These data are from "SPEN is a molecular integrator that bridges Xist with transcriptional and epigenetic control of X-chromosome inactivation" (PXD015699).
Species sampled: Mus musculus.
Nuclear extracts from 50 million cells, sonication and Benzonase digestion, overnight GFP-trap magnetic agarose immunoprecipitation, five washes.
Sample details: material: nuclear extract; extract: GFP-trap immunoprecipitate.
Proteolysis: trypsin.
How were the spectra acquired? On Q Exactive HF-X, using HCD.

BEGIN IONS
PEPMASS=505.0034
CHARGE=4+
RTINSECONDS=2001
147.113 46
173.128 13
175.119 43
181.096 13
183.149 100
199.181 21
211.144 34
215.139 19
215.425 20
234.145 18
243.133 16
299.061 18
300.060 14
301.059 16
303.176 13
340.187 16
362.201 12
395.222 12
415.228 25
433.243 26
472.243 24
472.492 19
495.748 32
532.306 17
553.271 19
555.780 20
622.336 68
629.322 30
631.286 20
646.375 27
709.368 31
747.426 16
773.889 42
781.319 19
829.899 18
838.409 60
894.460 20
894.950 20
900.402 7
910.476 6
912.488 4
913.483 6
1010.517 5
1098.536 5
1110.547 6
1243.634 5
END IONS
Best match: MPIEESSPEKVREEAASK
Confidence in the match: 90%
Modified residues: none
Monoisotopic mass: 2015.9834 Da
Mass error: +0.6 ppm
Share of listed intensity explained: 40%
Backbone bonds with an ion: 8 of 17
Neutral mass: 2015.984 Da
Order not shown by the fragments: P8-A16
Interpreted peaks: 147.11: y1, 234.15: y2, 622.34: y11^2+, 415.23: y11^3+, 709.37: y13^2+, 773.89: y14^2+, 838.41: y15^2+, 894.95: y16^2+, 629.32: y17^3+, 472.24: y17^4+, 829.90: y15-NH3^2+, 340.19: internal PIE, 472.49: y17^4+ M+1